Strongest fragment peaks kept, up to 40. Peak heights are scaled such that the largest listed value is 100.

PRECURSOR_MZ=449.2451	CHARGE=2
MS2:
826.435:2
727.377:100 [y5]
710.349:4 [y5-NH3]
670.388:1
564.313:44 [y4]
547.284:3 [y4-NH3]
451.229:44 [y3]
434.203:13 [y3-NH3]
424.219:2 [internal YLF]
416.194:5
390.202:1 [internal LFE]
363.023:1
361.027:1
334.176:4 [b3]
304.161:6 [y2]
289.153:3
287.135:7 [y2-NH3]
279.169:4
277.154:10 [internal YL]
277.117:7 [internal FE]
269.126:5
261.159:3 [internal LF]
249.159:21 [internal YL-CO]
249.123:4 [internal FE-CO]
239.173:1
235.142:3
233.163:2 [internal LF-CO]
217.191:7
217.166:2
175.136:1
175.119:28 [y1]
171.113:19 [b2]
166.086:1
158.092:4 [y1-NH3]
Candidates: {"AVYLFER": "99%"}
Mods: none; Precursor error: +0.0 ppm; Observed mass: 896.476 Da

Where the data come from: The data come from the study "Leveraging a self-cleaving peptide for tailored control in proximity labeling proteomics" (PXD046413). The sample was sourced from Homo sapiens. Experimental condition: material: cells; extract: streptavidin pull-down of biotinylated proteins. Digestion enzyme: trypsin. The instrument was Q Exactive HF. Multiply charged fragments may be listed at their singly charged m/z, since the data were charge-deconvoluted.